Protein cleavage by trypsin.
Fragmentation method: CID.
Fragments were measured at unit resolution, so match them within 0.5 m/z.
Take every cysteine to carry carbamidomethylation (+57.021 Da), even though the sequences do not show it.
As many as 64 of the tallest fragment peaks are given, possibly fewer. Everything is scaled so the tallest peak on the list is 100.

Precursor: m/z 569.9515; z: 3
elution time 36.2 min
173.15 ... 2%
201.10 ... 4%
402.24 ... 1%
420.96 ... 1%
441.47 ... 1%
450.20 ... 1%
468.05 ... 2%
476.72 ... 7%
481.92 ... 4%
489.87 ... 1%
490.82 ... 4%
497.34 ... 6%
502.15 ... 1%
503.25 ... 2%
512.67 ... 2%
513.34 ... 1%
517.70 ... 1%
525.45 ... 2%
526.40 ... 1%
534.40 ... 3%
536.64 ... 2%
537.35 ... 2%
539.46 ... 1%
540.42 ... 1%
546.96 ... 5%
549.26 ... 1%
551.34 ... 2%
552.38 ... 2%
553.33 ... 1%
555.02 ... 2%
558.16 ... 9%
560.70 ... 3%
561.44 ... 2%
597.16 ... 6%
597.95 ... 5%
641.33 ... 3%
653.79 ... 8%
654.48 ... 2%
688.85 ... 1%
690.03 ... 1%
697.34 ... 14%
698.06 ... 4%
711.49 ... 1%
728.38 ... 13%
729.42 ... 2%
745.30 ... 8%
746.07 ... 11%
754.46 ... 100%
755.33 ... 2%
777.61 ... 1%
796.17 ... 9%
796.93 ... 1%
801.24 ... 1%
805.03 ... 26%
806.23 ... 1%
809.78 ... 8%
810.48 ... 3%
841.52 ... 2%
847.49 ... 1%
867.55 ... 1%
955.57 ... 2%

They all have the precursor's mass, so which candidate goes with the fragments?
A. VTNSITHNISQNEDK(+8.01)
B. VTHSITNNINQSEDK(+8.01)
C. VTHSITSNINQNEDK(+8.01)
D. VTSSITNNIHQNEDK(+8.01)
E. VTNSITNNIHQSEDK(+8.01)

Candidate A: VTNSITHNISQNEDK(+8.01). Matches among the b and y ions: 19 for A, 10 for B, 10 for C, 10 for D and 10 for E.

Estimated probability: 99%
Assigned peaks: 201.10 b2; 481.92 b9-18(2+); 490.82 b9(2+); 534.40 b10(2+); 546.96 y9(2+); 641.33 y5; 653.79 y11(2+); 697.34 y12(2+); 728.38 y6; 729.42 y6 M+1; 745.30 y13-18(2+); 754.46 y13(2+); 796.17 y14-18(2+); 805.03 y14(2+)